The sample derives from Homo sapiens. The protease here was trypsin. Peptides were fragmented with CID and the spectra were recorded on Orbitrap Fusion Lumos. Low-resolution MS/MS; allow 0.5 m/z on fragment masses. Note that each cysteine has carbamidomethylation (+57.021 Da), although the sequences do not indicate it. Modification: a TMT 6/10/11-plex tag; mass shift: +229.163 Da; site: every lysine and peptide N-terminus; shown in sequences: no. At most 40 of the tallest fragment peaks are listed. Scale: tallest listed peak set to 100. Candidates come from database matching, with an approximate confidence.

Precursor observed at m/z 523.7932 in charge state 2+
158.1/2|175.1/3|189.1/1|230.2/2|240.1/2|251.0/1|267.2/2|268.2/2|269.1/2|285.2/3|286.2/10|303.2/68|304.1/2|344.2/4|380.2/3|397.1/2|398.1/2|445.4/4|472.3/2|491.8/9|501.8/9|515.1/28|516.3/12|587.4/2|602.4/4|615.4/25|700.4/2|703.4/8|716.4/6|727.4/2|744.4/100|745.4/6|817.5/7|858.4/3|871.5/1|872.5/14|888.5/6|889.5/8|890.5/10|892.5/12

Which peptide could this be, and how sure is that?
NTAVEQR (very strong)

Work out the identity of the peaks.
y1+ at 175.1, y2+ at 303.2, y5+ at 602.4, y6+ at 703.4, b1+ at 344.2, b2+ at 445.4, b3+ at 516.3, b4+ at 615.4, b5+ at 744.4, b6+ at 872.5, y2-H2O+ at 285.2, y2-NH3+ at 286.2, a5+ at 716.4, p-H2O++ at 515.1, b5+ iso1 at 745.4